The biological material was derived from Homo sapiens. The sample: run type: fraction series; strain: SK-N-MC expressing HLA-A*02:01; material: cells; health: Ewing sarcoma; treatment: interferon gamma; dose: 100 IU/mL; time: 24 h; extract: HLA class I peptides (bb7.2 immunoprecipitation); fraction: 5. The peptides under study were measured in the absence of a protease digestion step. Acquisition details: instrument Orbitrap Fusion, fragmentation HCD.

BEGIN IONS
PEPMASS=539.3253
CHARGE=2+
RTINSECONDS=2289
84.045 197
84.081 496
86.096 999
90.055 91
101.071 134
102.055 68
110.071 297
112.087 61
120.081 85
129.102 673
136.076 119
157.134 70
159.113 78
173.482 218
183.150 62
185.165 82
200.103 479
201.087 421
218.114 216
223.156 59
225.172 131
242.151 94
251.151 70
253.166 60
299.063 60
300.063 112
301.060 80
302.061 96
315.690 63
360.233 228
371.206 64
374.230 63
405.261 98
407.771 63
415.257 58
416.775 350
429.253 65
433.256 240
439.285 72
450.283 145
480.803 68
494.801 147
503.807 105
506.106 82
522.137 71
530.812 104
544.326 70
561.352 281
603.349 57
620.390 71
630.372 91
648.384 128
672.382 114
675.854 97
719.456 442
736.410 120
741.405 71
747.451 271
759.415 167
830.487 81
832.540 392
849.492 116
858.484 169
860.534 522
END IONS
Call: RIYKSVIQA (possible, 60%); or RIYKSVLQA (unlikely, 35%)
The sequence fits with Ile and with Leu.
Precursor neutral mass: 1076.636 Da
Peak assignments, taking the likeliest candidate: 90.055 [y1 +A]; 218.114 [y2 +Q]; 433.256 [b3 +RIY]; 561.352 [b4 +K]; 648.384 [b5 +S]; 747.451 [b6 +V]; 374.230 [b6^2+]; 860.534 [b7 +I]; 494.801 [b8^2+ +Q]; 200.103 [y2-H2O]; 201.087 [y2-NH3]; 253.166 [b2-NH3]; 544.326 [b4-NH3]; 630.372 [b5-H2O]; 315.690 [b5-H2O^2+]; 405.261 [a3]; 620.390 [a5]; 719.456 [a6]; 832.540 [a7]; 530.812 [parent-NH3^2+]; 84.045 [immonium Q-NH3]; 84.081 [immonium K-NH3]; 86.096 [immonium L/I]; 101.071 [immonium Q]; 112.087 [immonium R-NH3]; 136.076 [immonium Y]